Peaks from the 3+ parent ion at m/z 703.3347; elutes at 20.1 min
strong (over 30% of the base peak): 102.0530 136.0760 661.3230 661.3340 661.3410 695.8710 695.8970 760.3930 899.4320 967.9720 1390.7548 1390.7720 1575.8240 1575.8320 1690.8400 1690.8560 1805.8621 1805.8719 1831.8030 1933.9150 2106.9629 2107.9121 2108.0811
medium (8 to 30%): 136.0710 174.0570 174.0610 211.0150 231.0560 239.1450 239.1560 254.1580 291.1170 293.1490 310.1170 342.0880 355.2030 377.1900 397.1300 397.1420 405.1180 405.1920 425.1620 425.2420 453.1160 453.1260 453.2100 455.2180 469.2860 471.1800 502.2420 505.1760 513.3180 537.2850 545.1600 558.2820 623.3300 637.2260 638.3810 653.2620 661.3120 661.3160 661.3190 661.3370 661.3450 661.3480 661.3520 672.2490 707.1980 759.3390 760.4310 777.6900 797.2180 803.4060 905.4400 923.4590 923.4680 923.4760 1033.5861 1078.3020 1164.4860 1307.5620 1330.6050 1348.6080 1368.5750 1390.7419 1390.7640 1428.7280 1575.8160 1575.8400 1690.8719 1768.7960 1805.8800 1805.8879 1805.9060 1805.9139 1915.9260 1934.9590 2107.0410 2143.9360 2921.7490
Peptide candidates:
1) [+42.0106]-MEDDGQPRTLYVGNLSRD	confident, 99%
PTMs: acetylation on the N-terminus
Molecular formula: C87H138N26O33S
Monoisotopic mass: 2106.9640 Da
Mass error: +8.6 ppm
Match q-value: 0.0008
Source protein: Nucleolysin TIAR (TIAL1, Q01085)
Residues: 2-19
Species: Homo sapiens
Observed mass: 2106.982 Da
Peak assignments:
- 377.19: y3
- 661.32: y6
- 760.39: y7
- 923.46: y8
- 1390.74: y12
- 695.87: y12^2
- 1575.82: y14
- 1690.86: y15
- 1805.88: y16
- 1934.96: y17
- 967.97: y17^2
- 174.06: b1
- 1348.61: b11
- 905.44: y8-18
- 453.21: y8-18^2
- 1330.61: b11-18
- 102.05: E immonium
- 136.08: Y immonium

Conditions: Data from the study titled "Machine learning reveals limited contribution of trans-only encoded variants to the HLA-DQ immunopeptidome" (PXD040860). Sample: Homo sapiens. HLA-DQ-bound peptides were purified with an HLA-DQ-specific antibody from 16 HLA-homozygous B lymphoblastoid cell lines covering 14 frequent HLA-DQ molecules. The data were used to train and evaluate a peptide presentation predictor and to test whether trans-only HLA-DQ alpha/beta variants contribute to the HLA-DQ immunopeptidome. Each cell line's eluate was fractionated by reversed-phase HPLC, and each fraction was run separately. Sample conditions: run type: fraction series; strain: IHW09061; material: HLA-homozygous B lymphoblastoid cells; medium: RPMI with 15% fetal bovine serum and sodium pyruvate; extract: HLA-DQ-bound peptides (SPVL3 antibody affinity eluate); fraction: RP-HPLC fraction 21. No protease digestion was performed before the peptides were measured. Data acquired on TripleTOF 5600.